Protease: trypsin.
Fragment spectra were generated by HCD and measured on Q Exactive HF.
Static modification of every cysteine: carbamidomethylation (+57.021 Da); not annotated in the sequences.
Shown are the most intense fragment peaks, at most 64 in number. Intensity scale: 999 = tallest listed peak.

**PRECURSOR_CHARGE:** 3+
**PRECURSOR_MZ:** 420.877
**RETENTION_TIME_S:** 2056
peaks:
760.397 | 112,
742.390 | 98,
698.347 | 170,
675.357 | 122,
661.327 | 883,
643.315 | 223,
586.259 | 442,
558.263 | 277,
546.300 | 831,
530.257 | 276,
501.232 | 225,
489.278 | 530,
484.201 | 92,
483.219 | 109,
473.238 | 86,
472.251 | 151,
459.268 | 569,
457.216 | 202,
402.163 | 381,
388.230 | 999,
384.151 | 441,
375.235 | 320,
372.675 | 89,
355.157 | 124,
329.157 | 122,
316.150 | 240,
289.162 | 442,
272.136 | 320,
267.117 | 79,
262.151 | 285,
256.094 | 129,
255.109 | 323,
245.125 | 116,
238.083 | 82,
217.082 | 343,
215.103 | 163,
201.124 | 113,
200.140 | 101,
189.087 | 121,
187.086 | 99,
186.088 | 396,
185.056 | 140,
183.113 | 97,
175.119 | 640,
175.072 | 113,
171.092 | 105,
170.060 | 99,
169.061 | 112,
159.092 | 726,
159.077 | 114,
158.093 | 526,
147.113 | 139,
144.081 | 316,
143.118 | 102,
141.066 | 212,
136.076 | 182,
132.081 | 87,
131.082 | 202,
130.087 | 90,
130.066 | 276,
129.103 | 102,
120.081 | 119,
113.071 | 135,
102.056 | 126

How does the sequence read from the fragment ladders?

The precursor appears at m/z 420.877 with charge 3+; its neutral mass is 1259.609 Da.

Reading from the C-terminal end, the y series starts at water plus a proton (19.018):
y1 175.119: +156.101 = R
y2 289.162: +114.043 = N
y3 388.230: +99.068 = V
y4 459.268: +71.038 = A
y5 546.300: +87.032 = S
y6 661.327: +115.027 = D
y7 760.397: +99.070 = V
How far from the last y ion to MH+? 500.22 = an unresolved gap

Beginning at a proton (1.007), read the b ions from the N-terminus:
b2 186.088: +185.081 = maybe A + N, or G + Q; order not shown
b4 402.163: +216.075 = maybe D + T, or E + S; order not shown
b5 501.232: +99.069 = V

Sequence with mass gaps: <gap 185.081><gap 216.075>VVDSAVNR.

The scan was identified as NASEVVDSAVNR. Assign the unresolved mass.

- NA: calculated 185.080, observed 185.081
- SE: calculated 216.075, observed 216.075
The peptide's calculated mass is 1259.611 Da.

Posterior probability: 0.99
Peak labels: y1 = 175.119 | y2 = 289.162 | y3 = 388.230 | y4 = 459.268 | y5 = 546.300 | y6 = 661.327 | y7 = 760.397 | b2 = 186.088 | b4 = 402.163 | b5 = 501.232 | y2-NH3 = 272.136 | y6-H2O = 643.315 | y7-H2O = 742.390 | b2-NH3 = 169.061 | b3-H2O = 255.109 | b3-NH3 = 256.094 | b4-H2O = 384.151 | b5-H2O = 483.219 | b5-NH3 = 484.201 | a2 = 158.093 | a3 = 245.125 | a5 = 473.238 | internal AS-CO = 131.082 | internal AS-H2O = 141.066 | internal AS = 159.077 | internal SE-CO = 189.087 | internal VD = 215.103 | internal SE = 217.082 | internal SEV = 316.150 | Imm-E = 102.056